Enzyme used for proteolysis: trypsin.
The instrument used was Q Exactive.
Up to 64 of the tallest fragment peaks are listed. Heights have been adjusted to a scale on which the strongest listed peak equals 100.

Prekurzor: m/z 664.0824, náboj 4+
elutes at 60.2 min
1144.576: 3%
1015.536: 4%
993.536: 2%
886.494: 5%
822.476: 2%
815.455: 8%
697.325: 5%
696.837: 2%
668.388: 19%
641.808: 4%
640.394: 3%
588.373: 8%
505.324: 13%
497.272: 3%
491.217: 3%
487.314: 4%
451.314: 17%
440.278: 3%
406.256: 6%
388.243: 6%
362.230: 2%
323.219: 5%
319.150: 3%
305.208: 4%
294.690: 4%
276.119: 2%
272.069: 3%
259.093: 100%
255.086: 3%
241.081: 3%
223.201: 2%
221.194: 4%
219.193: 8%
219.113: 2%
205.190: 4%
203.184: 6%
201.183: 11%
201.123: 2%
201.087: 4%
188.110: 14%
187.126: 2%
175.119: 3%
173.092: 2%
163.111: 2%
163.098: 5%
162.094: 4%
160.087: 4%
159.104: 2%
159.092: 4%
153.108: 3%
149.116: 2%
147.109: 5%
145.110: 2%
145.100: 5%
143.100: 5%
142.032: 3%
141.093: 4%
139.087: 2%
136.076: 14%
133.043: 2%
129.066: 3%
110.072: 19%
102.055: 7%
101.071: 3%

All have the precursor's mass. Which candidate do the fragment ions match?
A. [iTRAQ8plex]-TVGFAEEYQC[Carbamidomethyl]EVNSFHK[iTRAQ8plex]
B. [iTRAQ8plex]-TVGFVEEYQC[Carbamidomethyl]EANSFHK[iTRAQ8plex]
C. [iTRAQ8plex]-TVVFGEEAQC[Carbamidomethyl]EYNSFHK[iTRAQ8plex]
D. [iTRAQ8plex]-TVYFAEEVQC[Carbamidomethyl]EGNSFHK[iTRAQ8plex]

Answer: D

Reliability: 99%
Annotation: 101.07 (Imm-Q) | 102.06 (Imm-E) | 110.07 (Imm-H) | 133.04 (Imm-C(cam)) | 136.08 (Imm-Y) | 294.69 (y2++) | 305.21 (intact tag) | 406.26 (b1) | 451.31 (y1) | 487.31 (b2-H2O) | 497.27 (y6++) | 505.32 (b2) | 588.37 (y2) | 640.39 (a3) | 641.81 (y8++) | 668.39 (b3) | 696.84 (y9-H2O++) | 697.33 (y9-NH3++) | 815.46 (b4) | 822.48 (y4) | 886.49 (b5) | 993.54 (y6) | 1015.54 (b6) | 1144.58 (b7)